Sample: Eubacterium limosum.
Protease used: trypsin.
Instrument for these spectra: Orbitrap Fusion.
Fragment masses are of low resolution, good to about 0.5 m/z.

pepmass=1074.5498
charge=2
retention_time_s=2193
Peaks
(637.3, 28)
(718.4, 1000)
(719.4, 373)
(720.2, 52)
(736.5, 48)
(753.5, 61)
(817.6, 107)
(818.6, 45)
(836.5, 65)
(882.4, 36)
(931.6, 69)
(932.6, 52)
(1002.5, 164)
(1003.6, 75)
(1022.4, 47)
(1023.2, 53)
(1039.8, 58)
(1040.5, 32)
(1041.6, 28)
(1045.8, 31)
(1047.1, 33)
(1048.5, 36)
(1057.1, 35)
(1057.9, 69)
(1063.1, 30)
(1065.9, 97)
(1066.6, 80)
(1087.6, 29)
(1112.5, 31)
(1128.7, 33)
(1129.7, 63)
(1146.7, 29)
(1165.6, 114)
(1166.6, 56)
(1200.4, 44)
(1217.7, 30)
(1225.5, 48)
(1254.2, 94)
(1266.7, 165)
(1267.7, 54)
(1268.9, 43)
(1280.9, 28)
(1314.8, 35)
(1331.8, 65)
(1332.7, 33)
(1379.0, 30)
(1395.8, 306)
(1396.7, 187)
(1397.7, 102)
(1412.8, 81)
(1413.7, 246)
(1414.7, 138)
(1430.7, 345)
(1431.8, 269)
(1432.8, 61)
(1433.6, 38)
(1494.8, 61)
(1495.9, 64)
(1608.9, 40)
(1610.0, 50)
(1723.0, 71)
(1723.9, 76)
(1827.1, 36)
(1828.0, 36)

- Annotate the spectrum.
  718.4 [y5+], 817.6 [y6+], 931.6 [y7+], 1002.5 [y8+], 1165.6 [y9+], 1266.7 [y10+], 1395.8 [y11+], 1494.8 [y12+], 1608.9 [y13+], 1723.0 [y14+], 753.5 [b7+], 882.4 [b8+], 1146.7 [b10+], 1217.7 [b11+], 1331.8 [b12+], 1430.7 [b13+], 1827.1 [b16+], 637.3 [b6-NH3+], 736.5 [b7-NH3+], 1128.7 [b10-H2O+], 1129.7 [b10-NH3+], 1314.8 [b12-NH3+], 1412.8 [b13-H2O+], 1413.7 [b13-NH3+], 1065.9 [precursor-H2O++], 719.4 [y5+ isotope], 818.6 [y6+ isotope], 932.6 [y7+ isotope], 1003.6 [y8+ isotope], 1166.6 [y9+ isotope], 1267.7 [y10+ isotope], 1332.7 [b12+ isotope], 1396.7 [y11+ isotope], 1414.7 [b13-NH3+ isotope], 1431.8 [b13+ isotope], 1495.9 [y12+ isotope], 1723.9 [y14+ isotope], 1828.0 [b16+ isotope]

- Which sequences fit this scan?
  1. PTNINNVETYANVPWIFR (confidence 99%)